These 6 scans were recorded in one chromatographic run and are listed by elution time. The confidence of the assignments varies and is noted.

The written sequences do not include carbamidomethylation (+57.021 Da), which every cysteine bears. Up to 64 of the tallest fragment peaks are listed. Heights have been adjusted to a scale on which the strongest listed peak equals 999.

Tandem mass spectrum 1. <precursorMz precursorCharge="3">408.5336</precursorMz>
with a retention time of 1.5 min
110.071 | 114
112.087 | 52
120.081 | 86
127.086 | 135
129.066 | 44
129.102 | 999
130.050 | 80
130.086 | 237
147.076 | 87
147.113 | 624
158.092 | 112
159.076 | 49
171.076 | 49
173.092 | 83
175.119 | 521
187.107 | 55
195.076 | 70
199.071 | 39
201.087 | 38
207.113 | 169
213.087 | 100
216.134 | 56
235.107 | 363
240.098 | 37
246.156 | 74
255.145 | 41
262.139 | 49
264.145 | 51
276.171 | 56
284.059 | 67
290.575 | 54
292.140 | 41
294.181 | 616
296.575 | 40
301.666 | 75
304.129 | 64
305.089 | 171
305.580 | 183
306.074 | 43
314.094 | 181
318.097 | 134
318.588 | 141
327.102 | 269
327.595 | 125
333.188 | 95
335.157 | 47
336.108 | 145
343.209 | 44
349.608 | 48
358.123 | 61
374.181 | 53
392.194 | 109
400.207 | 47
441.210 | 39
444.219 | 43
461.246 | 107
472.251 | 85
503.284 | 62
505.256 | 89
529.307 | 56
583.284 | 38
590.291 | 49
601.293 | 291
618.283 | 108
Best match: KESTTSEQSAR
ID confidence: 90%
Runners-up: none
Peptide ends: one end was not made by the enzyme
Interpreted peaks:
110.071 | 114 <unassigned>
112.087 | 52 <imm. R-NH3>
120.081 | 86 <unassigned>
127.086 | 135 <unassigned>
129.066 | 44 <unassigned>
129.102 | 999 <unassigned>
130.050 | 80 <unassigned>
130.086 | 237 <unassigned>
147.076 | 87 <unassigned>
147.113 | 624 <unassigned>
158.092 | 112 <y1-NH3>
159.076 | 49 <unassigned>
171.076 | 49 <unassigned>
173.092 | 83 <b3++>
175.119 | 521 <y1>
187.107 | 55 <unassigned>
195.076 | 70 <unassigned>
199.071 | 39 <unassigned>
201.087 | 38 <unassigned>
207.113 | 169 <unassigned>
213.087 | 100 <unassigned>
216.134 | 56 <unassigned>
235.107 | 363 <unassigned>
240.098 | 37 <unassigned>
246.156 | 74 <y2>
255.145 | 41 <unassigned>
262.139 | 49 <unassigned>
264.145 | 51 <unassigned>
276.171 | 56 <unassigned>
284.059 | 67 <unassigned>
290.575 | 54 <unassigned>
292.140 | 41 <unassigned>
294.181 | 616 <unassigned>
296.575 | 40 <unassigned>
301.666 | 75 <unassigned>
304.129 | 64 <unassigned>
305.089 | 171 <unassigned>
305.580 | 183 <unassigned>
306.074 | 43 <unassigned>
314.094 | 181 <unassigned>
318.097 | 134 <unassigned>
318.588 | 141 <unassigned>
327.102 | 269 <unassigned>
327.595 | 125 <unassigned>
333.188 | 95 <y3>
335.157 | 47 <unassigned>
336.108 | 145 <unassigned>
343.209 | 44 <unassigned>
349.608 | 48 <unassigned>
358.123 | 61 <unassigned>
374.181 | 53 <unassigned>
392.194 | 109 <unassigned>
400.207 | 47 <unassigned>
441.210 | 39 <unassigned>
444.219 | 43 <y4-NH3>
461.246 | 107 <y4>
472.251 | 85 <unassigned>
503.284 | 62 <unassigned>
505.256 | 89 <unassigned>
529.307 | 56 <unassigned>
583.284 | 38 <unassigned>
590.291 | 49 <y5>
601.293 | 291 <unassigned>
618.283 | 108 <unassigned>

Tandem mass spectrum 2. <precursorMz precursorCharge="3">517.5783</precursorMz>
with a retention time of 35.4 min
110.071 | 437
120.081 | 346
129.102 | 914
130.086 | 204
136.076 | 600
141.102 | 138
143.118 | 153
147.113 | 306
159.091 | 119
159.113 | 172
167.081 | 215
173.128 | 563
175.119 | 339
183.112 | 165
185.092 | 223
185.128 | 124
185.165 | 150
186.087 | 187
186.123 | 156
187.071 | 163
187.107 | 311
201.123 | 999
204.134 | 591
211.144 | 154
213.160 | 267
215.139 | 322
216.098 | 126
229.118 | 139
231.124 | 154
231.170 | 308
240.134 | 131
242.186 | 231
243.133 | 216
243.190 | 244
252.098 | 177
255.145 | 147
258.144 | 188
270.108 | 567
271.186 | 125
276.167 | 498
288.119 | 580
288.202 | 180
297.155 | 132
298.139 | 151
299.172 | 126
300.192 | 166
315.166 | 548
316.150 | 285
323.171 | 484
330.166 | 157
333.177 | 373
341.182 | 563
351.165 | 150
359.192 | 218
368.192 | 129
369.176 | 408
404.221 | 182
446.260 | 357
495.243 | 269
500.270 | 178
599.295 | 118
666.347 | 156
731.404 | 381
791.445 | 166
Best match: KHFDADGNGYIEGK
ID confidence: 90%
Runners-up: none
Peptide ends: one end was not made by the enzyme
Interpreted peaks:
110.071 | 437 <imm. H>
120.081 | 346 <imm. F>
129.102 | 914 <y1-H2O>
130.086 | 204 <y1-NH3>
136.076 | 600 <imm. Y>
141.102 | 138 <unassigned>
143.118 | 153 <unassigned>
147.113 | 306 <y1>
159.091 | 119 <unassigned>
159.113 | 172 <unassigned>
167.081 | 215 <unassigned>
173.128 | 563 <unassigned>
175.119 | 339 <unassigned>
183.112 | 165 <unassigned>
185.092 | 223 <unassigned>
185.128 | 124 <unassigned>
185.165 | 150 <unassigned>
186.087 | 187 <unassigned>
186.123 | 156 <y2-H2O>
187.071 | 163 <unassigned>
187.107 | 311 <y2-NH3>
201.123 | 999 <unassigned>
204.134 | 591 <y2>
211.144 | 154 <unassigned>
213.160 | 267 <unassigned>
215.139 | 322 <unassigned>
216.098 | 126 <unassigned>
229.118 | 139 <unassigned>
231.124 | 154 <unassigned>
231.170 | 308 <unassigned>
240.134 | 131 <unassigned>
242.186 | 231 <unassigned>
243.133 | 216 <unassigned>
243.190 | 244 <unassigned>
252.098 | 177 <unassigned>
255.145 | 147 <unassigned>
258.144 | 188 <unassigned>
270.108 | 567 <unassigned>
271.186 | 125 <unassigned>
276.167 | 498 <unassigned>
288.119 | 580 <unassigned>
288.202 | 180 <unassigned>
297.155 | 132 <unassigned>
298.139 | 151 <unassigned>
299.172 | 126 <unassigned>
300.192 | 166 <unassigned>
315.166 | 548 <y3-H2O>
316.150 | 285 <y3-NH3>
323.171 | 484 <unassigned>
330.166 | 157 <unassigned>
333.177 | 373 <y3>
341.182 | 563 <unassigned>
351.165 | 150 <unassigned>
359.192 | 218 <unassigned>
368.192 | 129 <unassigned>
369.176 | 408 <unassigned>
404.221 | 182 <unassigned>
446.260 | 357 <y4>
495.243 | 269 <unassigned>
500.270 | 178 <unassigned>
599.295 | 118 <b5>
666.347 | 156 <y6>
731.404 | 381 <unassigned>
791.445 | 166 <unassigned>

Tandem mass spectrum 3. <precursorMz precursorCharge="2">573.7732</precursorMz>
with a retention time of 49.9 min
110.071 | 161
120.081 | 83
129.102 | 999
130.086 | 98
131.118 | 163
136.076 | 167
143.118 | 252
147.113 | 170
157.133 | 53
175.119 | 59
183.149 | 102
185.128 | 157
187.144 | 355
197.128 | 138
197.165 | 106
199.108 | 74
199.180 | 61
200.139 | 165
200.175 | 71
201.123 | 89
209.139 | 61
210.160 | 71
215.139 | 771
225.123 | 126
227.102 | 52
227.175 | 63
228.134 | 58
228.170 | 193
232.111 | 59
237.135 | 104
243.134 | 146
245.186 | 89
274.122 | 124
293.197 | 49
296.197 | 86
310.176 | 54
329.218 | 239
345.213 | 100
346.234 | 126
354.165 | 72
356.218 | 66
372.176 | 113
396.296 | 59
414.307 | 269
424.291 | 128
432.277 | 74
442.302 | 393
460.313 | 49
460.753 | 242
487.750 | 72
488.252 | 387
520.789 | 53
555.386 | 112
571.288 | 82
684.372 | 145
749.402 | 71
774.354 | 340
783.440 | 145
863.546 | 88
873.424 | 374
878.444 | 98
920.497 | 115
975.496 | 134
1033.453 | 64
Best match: LCVGVRPGEC
ID confidence: 50%
Runners-up: none
Interpreted peaks:
110.071 | 161 <unassigned>
120.081 | 83 <unassigned>
129.102 | 999 <unassigned>
130.086 | 98 <unassigned>
131.118 | 163 <unassigned>
136.076 | 167 <unassigned>
143.118 | 252 <unassigned>
147.113 | 170 <unassigned>
157.133 | 53 <unassigned>
175.119 | 59 <unassigned>
183.149 | 102 <unassigned>
185.128 | 157 <unassigned>
187.144 | 355 <unassigned>
197.128 | 138 <unassigned>
197.165 | 106 <unassigned>
199.108 | 74 <unassigned>
199.180 | 61 <unassigned>
200.139 | 165 <unassigned>
200.175 | 71 <unassigned>
201.123 | 89 <unassigned>
209.139 | 61 <unassigned>
210.160 | 71 <unassigned>
215.139 | 771 <unassigned>
225.123 | 126 <unassigned>
227.102 | 52 <unassigned>
227.175 | 63 <unassigned>
228.134 | 58 <unassigned>
228.170 | 193 <unassigned>
232.111 | 59 <unassigned>
237.135 | 104 <unassigned>
243.134 | 146 <unassigned>
245.186 | 89 <unassigned>
274.122 | 124 <b2>
293.197 | 49 <unassigned>
296.197 | 86 <unassigned>
310.176 | 54 <unassigned>
329.218 | 239 <unassigned>
345.213 | 100 <unassigned>
346.234 | 126 <unassigned>
354.165 | 72 <unassigned>
356.218 | 66 <unassigned>
372.176 | 113 <unassigned>
396.296 | 59 <unassigned>
414.307 | 269 <unassigned>
424.291 | 128 <unassigned>
432.277 | 74 <unassigned>
442.302 | 393 <unassigned>
460.313 | 49 <unassigned>
460.753 | 242 <unassigned>
487.750 | 72 <unassigned>
488.252 | 387 <unassigned>
520.789 | 53 <unassigned>
555.386 | 112 <unassigned>
571.288 | 82 <unassigned>
684.372 | 145 <unassigned>
749.402 | 71 <unassigned>
774.354 | 340 <y7>
783.440 | 145 <unassigned>
863.546 | 88 <unassigned>
873.424 | 374 <y8>
878.444 | 98 <unassigned>
920.497 | 115 <unassigned>
975.496 | 134 <unassigned>
1033.453 | 64 <y9>

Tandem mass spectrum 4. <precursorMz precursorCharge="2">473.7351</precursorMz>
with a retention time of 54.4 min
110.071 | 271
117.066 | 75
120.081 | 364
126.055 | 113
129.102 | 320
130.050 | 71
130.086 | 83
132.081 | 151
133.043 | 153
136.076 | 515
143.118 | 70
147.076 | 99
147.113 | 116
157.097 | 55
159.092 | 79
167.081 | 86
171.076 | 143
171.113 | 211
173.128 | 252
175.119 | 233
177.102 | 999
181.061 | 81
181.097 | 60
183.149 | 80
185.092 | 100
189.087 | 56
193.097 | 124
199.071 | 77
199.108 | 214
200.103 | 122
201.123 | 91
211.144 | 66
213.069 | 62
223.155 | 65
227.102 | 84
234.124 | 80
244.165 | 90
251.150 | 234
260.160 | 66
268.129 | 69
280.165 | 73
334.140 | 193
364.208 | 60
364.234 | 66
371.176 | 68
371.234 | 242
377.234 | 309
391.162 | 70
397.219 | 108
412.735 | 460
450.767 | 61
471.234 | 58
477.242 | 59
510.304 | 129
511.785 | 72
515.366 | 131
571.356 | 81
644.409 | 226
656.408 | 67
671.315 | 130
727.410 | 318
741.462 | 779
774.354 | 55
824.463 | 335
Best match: ESGYLHIQ
ID confidence: 60%
Runners-up: none
Interpreted peaks:
110.071 | 271 <imm. H>
117.066 | 75 <unassigned>
120.081 | 364 <unassigned>
126.055 | 113 <unassigned>
129.102 | 320 <unassigned>
130.050 | 71 <y1-NH3>
130.086 | 83 <unassigned>
132.081 | 151 <unassigned>
133.043 | 153 <unassigned>
136.076 | 515 <imm. Y>
143.118 | 70 <unassigned>
147.076 | 99 <y1>
147.113 | 116 <unassigned>
157.097 | 55 <unassigned>
159.092 | 79 <unassigned>
167.081 | 86 <unassigned>
171.076 | 143 <unassigned>
171.113 | 211 <unassigned>
173.128 | 252 <unassigned>
175.119 | 233 <unassigned>
177.102 | 999 <unassigned>
181.061 | 81 <unassigned>
181.097 | 60 <unassigned>
183.149 | 80 <unassigned>
185.092 | 100 <unassigned>
189.087 | 56 <a2>
193.097 | 124 <unassigned>
199.071 | 77 <b2-H2O>
199.108 | 214 <unassigned>
200.103 | 122 <unassigned>
201.123 | 91 <unassigned>
211.144 | 66 <unassigned>
213.069 | 62 <unassigned>
223.155 | 65 <unassigned>
227.102 | 84 <unassigned>
234.124 | 80 <unassigned>
244.165 | 90 <unassigned>
251.150 | 234 <unassigned>
260.160 | 66 <y2>
268.129 | 69 <unassigned>
280.165 | 73 <unassigned>
334.140 | 193 <unassigned>
364.208 | 60 <unassigned>
364.234 | 66 <unassigned>
371.176 | 68 <unassigned>
371.234 | 242 <unassigned>
377.234 | 309 <unassigned>
391.162 | 70 <unassigned>
397.219 | 108 <y3>
412.735 | 460 <unassigned>
450.767 | 61 <unassigned>
471.234 | 58 <unassigned>
477.242 | 59 <unassigned>
510.304 | 129 <y4>
511.785 | 72 <unassigned>
515.366 | 131 <unassigned>
571.356 | 81 <unassigned>
644.409 | 226 <unassigned>
656.408 | 67 <unassigned>
671.315 | 130 <unassigned>
727.410 | 318 <unassigned>
741.462 | 779 <unassigned>
774.354 | 55 <unassigned>
824.463 | 335 <unassigned>

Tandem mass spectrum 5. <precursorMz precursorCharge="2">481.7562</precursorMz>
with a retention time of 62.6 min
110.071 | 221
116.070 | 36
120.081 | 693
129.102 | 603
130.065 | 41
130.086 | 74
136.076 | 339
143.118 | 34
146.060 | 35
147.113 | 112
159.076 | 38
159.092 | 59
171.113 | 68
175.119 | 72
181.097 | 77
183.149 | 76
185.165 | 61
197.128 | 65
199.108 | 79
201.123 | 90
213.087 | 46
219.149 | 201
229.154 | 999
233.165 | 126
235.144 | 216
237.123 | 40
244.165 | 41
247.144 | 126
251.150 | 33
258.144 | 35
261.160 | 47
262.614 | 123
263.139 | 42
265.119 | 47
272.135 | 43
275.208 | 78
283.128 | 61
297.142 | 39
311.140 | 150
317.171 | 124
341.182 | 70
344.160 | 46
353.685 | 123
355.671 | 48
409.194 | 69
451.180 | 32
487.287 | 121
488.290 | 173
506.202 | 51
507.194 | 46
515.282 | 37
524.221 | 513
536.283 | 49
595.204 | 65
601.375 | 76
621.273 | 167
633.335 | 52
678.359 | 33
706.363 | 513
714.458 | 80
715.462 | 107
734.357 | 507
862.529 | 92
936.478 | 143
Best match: DRHDPLPL
ID confidence: 95%
Runners-up: none
Peptide ends: one end was not made by the enzyme
Interpreted peaks:
110.071 | 221 <imm. H>
116.070 | 36 <unassigned>
120.081 | 693 <unassigned>
129.102 | 603 <unassigned>
130.065 | 41 <unassigned>
130.086 | 74 <unassigned>
136.076 | 339 <unassigned>
143.118 | 34 <unassigned>
146.060 | 35 <unassigned>
147.113 | 112 <unassigned>
159.076 | 38 <unassigned>
159.092 | 59 <unassigned>
171.113 | 68 <unassigned>
175.119 | 72 <unassigned>
181.097 | 77 <unassigned>
183.149 | 76 <unassigned>
185.165 | 61 <unassigned>
197.128 | 65 <unassigned>
199.108 | 79 <unassigned>
201.123 | 90 <unassigned>
213.087 | 46 <unassigned>
219.149 | 201 <unassigned>
229.154 | 999 <y2>
233.165 | 126 <unassigned>
235.144 | 216 <unassigned>
237.123 | 40 <unassigned>
244.165 | 41 <unassigned>
247.144 | 126 <unassigned>
251.150 | 33 <unassigned>
258.144 | 35 <unassigned>
261.160 | 47 <unassigned>
262.614 | 123 <b4++>
263.139 | 42 <unassigned>
265.119 | 47 <unassigned>
272.135 | 43 <b2>
275.208 | 78 <unassigned>
283.128 | 61 <unassigned>
297.142 | 39 <unassigned>
311.140 | 150 <b5++>
317.171 | 124 <unassigned>
341.182 | 70 <unassigned>
344.160 | 46 <unassigned>
353.685 | 123 <unassigned>
355.671 | 48 <unassigned>
409.194 | 69 <b3>
451.180 | 32 <unassigned>
487.287 | 121 <unassigned>
488.290 | 173 <unassigned>
506.202 | 51 <unassigned>
507.194 | 46 <b4-NH3>
515.282 | 37 <unassigned>
524.221 | 513 <b4>
536.283 | 49 <unassigned>
595.204 | 65 <unassigned>
601.375 | 76 <unassigned>
621.273 | 167 <b5>
633.335 | 52 <unassigned>
678.359 | 33 <unassigned>
706.363 | 513 <a6>
714.458 | 80 <unassigned>
715.462 | 107 <unassigned>
734.357 | 507 <b6>
862.529 | 92 <unassigned>
936.478 | 143 <unassigned>

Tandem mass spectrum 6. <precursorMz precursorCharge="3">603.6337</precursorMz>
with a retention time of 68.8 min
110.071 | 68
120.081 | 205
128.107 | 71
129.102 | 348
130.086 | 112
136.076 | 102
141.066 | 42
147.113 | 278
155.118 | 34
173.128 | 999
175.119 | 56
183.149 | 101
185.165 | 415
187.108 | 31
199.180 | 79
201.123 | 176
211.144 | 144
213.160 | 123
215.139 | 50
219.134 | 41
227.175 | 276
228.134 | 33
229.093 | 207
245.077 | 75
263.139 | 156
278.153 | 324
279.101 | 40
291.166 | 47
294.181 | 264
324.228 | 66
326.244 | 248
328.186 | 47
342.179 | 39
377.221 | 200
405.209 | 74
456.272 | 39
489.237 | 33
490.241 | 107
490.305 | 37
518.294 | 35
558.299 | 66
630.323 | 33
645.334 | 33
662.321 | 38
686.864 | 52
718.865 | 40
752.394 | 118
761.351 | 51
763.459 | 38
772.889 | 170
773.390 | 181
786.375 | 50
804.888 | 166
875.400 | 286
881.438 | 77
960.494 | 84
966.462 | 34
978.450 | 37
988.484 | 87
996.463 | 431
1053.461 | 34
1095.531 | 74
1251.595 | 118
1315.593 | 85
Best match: TVGDINTERPGM(+15.99)LDFK
ID confidence: 75%
Runners-up: TVGDINTERP(+15.99)GMLDFK - 5%
Too few site-determining ions to place the modification firmly.
Interpreted peaks, taking the likeliest candidate:
110.071 | 68 <unassigned>
120.081 | 205 <imm. F>
128.107 | 71 <unassigned>
129.102 | 348 <y1-H2O>
130.086 | 112 <y1-NH3>
136.076 | 102 <unassigned>
141.066 | 42 <unassigned>
147.113 | 278 <y1>
155.118 | 34 <unassigned>
173.128 | 999 <a2>
175.119 | 56 <unassigned>
183.149 | 101 <unassigned>
185.165 | 415 <unassigned>
187.108 | 31 <unassigned>
199.180 | 79 <unassigned>
201.123 | 176 <b2>
211.144 | 144 <unassigned>
213.160 | 123 <unassigned>
215.139 | 50 <unassigned>
219.134 | 41 <unassigned>
227.175 | 276 <unassigned>
228.134 | 33 <unassigned>
229.093 | 207 <unassigned>
245.077 | 75 <unassigned>
263.139 | 156 <unassigned>
278.153 | 324 <unassigned>
279.101 | 40 <unassigned>
291.166 | 47 <unassigned>
294.181 | 264 <y2>
324.228 | 66 <unassigned>
326.244 | 248 <unassigned>
328.186 | 47 <unassigned>
342.179 | 39 <unassigned>
377.221 | 200 <unassigned>
405.209 | 74 <unassigned>
456.272 | 39 <unassigned>
489.237 | 33 <unassigned>
490.241 | 107 <unassigned>
490.305 | 37 <unassigned>
518.294 | 35 <unassigned>
558.299 | 66 <unassigned>
630.323 | 33 <y11-CH4SO++>
645.334 | 33 <unassigned>
662.321 | 38 <y11++>
686.864 | 52 <y12-CH4SO++>
718.865 | 40 <y12++>
752.394 | 118 <unassigned>
761.351 | 51 <unassigned>
763.459 | 38 <unassigned>
772.889 | 170 <y14-CH4SO++>
773.390 | 181 <y14-CH4SO++ isotope>
786.375 | 50 <unassigned>
804.888 | 166 <y14++>
875.400 | 286 <unassigned>
881.438 | 77 <unassigned>
960.494 | 84 <unassigned>
966.462 | 34 <unassigned>
978.450 | 37 <unassigned>
988.484 | 87 <unassigned>
996.463 | 431 <unassigned>
1053.461 | 34 <unassigned>
1095.531 | 74 <unassigned>
1251.595 | 118 <unassigned>
1315.593 | 85 <unassigned>

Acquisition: Species sampled: Bos taurus. Limited proteolysis coupled to mass spectrometry (LiP-MS) was used to map structural changes in the rod cyclic nucleotide-gated channel when it binds calmodulin, directly in native bovine rod outer segment membranes. Membrane suspensions were incubated with increasing amounts of calmodulin (0-3 ug) and briefly digested with proteinase K (LiP), or mock-treated with water as trypsin-only controls, in quadruplicates. The sample: material: rod outer segment membranes. Proteins were subjected to digestion with trypsin. Instrument: Orbitrap Exploris 480; fragmentation: HCD.